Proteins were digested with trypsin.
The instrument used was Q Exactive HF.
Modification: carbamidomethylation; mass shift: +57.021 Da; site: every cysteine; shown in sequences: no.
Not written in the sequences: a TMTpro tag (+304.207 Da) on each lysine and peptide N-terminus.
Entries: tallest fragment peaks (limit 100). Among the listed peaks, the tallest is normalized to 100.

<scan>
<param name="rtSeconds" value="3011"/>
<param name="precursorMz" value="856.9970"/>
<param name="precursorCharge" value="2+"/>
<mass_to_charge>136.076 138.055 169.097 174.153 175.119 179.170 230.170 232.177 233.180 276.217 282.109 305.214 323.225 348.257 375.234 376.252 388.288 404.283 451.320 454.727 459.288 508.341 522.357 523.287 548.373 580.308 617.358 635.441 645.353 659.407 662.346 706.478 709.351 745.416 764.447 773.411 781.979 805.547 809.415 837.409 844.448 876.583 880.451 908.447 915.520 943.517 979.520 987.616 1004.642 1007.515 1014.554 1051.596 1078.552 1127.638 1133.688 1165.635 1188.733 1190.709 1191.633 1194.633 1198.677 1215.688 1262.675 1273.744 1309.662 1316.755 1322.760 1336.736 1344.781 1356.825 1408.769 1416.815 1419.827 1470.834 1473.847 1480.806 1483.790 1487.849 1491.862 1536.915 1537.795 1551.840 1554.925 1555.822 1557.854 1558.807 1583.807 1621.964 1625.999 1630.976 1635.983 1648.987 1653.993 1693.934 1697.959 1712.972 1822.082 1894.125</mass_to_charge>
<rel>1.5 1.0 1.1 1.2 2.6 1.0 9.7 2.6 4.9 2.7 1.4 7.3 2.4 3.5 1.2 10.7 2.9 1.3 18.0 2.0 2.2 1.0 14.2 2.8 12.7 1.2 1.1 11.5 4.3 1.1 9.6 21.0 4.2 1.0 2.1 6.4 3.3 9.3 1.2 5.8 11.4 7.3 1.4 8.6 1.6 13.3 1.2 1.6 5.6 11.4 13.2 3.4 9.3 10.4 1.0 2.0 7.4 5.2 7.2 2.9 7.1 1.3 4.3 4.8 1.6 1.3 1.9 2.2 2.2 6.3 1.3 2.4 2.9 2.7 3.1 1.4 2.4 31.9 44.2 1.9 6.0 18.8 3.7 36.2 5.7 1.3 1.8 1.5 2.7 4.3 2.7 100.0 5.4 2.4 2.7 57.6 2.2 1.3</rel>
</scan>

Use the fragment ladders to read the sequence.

The neutral mass of the precursor (m/z 856.9970, 2+) is 1711.979 Da.

y series, C-terminal residue first, counted from water plus a proton (19.018):
y1 451.320: +432.302 = K(+304.21)
y2 522.357: +71.037 = A
y3 635.441: +113.084 = L/I
y4 706.478: +71.037 = A
y5 805.547: +99.069 = V
y6 876.583: +71.036 = A
y7 1004.642: +128.059 = Q
y8 1133.688: +129.046 = E
y9 1190.709: +57.021 = G
Interval from the last y ion to the full peptide (MH+): 522.28 = a mass that would fit A + M(+15.99), or M + S, after taking off the terminal +304.21

b ions in order from the N-terminus, measured from a proton (1.007):
b1 376.252: +375.245 = A with the terminal +304.21
b2 523.287: +147.035 = M(+15.99)
b3 580.308: +57.021 = G
b4 709.351: +129.043 = E
b5 837.409: +128.058 = Q
b6 908.447: +71.038 = A
b7 1007.515: +99.068 = V
b8 1078.552: +71.037 = A
b9 1191.633: +113.081 = L/I
b10 1262.675: +71.042 = A
The gap from the last b ion to the whole peptide (MH+, less water) is 432.30, which corresponds to K(+304.21)

Assigned peptide AM(ox)GEQAVALAK, theoretical mass 1711.979 Da. The steps do not tell L from I, so the letters chosen there are not shown by the ladders.

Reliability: 0.99
Matched peaks: 706.478 [y4], 451.320 [y1], 522.357 [y2], 943.517 [b7-CH4SO], 1014.554 [b8-CH4SO], 635.441 [y3], 1007.515 [b7], 844.448 [b6-CH4SO], 376.252 [b1], 1127.638 [b9-CH4SO], 805.547 [y5], 1078.552 [b8], 908.447 [b6], 876.583 [y6], 305.214 [intact tag], 1191.633 [b9], 1198.677 [b10-CH4SO], 773.411 [b5-CH4SO], 837.409 [b5], 1004.642 [y7], 1190.709 [y9], 1273.744 [y10-CH4SO], 1262.675 [b10], 645.353 [b4-CH4SO], 709.351 [b4], 348.257 [a1], 523.287 [b2], 459.288 [b2-CH4SO], 987.616 [y7-NH3], 880.451 [a6], 979.520 [a7], 809.415 [a5], 580.308 [b3], 1133.688 [y8]